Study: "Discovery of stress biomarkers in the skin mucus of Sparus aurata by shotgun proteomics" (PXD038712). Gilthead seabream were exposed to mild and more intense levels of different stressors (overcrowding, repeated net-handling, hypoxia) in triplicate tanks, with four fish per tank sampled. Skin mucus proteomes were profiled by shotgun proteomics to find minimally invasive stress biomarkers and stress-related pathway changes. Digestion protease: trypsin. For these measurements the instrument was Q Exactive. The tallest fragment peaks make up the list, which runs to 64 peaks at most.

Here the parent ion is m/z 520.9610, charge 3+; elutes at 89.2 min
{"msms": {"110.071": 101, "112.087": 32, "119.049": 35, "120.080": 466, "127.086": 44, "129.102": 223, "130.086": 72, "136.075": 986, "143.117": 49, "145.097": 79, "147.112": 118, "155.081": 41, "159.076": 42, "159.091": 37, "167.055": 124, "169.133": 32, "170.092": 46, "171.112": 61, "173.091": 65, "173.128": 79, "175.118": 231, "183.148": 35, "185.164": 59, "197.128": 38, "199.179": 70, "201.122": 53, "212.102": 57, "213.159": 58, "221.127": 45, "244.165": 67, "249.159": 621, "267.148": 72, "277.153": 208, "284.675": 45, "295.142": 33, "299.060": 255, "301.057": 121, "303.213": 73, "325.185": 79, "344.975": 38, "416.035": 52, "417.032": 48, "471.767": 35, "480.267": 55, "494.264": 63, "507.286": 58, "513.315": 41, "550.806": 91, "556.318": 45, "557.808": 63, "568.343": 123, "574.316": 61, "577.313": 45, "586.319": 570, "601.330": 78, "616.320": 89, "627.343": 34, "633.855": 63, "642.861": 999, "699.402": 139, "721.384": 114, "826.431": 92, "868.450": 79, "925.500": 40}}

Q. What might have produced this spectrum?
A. YLLGTAVARPC(cam)IAR
How sure: very high, 99%

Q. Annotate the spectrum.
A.
112.087 Imm-R-17
136.075 Imm-Y
143.117 int. LG-28
145.097 int. TA-28
155.081 int. TA-18
159.076 int. GT
171.112 int. LG
173.091 int. TA
175.118 y1
249.159 a2
277.153 b2
471.767 y8^2+
507.286 y9^2+
557.808 y10^2+
577.313 y11-18^2+
586.319 y11^2+
601.330 b6-18
616.320 y5
633.855 y12-18^2+
642.861 y12^2+
699.402 y13^2+
826.431 y7-17
925.500 y8-17

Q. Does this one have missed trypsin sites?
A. Missed cleavages: none.

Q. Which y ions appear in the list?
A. y1, y5, y8, y9, y10, y11, y12 and y13.

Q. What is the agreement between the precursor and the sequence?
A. That is an error of +0.4 ppm, since the calculated m/z is 520.9608.